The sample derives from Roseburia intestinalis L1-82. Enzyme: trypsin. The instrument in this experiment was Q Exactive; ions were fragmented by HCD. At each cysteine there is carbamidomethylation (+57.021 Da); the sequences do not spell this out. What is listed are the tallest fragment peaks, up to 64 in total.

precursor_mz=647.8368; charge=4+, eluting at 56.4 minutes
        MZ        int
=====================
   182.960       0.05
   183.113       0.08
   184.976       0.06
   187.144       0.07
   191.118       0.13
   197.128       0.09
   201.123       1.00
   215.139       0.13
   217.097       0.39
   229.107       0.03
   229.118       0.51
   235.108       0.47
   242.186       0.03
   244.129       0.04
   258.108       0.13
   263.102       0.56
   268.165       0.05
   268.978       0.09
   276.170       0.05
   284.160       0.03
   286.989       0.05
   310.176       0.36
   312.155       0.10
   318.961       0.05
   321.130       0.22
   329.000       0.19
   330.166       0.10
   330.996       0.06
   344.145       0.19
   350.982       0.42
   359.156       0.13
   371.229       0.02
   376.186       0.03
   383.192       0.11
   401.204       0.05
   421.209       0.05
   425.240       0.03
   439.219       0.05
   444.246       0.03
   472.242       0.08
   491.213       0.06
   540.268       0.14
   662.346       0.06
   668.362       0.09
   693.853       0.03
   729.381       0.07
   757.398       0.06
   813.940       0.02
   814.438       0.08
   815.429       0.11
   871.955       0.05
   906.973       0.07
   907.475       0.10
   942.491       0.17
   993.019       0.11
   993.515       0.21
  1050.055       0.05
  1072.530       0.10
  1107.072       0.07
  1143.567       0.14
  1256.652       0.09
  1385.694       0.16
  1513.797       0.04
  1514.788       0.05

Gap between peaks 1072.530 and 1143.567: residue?
Here the gap is 71.037, a match for alanine (A) with its residue mass of 71.037.

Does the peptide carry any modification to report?
None.

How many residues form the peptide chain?
22 residues long.

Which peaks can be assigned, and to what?
a2 at 235.11, TAA internal at 244.13, AAD internal at 258.11, b2 at 263.10, y2 at 310.18, DLT-H2O internal at 312.16, DLT internal at 330.17, DID internal at 344.15, TAAD internal at 359.16, LKE internal at 371.23, b3 at 376.19, DLTA internal at 401.20, y3-H2O at 421.21, y3 at 439.22, b4 at 491.21, y4 at 540.27, y17+++ at 662.35, y5 at 668.36, y12++ at 757.40, y13++ at 813.94, y6 at 815.43, y15++ at 906.97, y15++ M+1 at 907.48, y16++ at 942.49, y17++ at 993.02, y17++ M+1 at 993.52, y8 at 1072.53, y19++ at 1107.07, y9 at 1143.57, y10 at 1256.65, y11 at 1385.69, y12 at 1513.80, y12 M+1 at 1514.79

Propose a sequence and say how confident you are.
FDIDLTAADLKELAEQFKTEYK
Est. probability: 99%
Lower-ranked matches: none in contention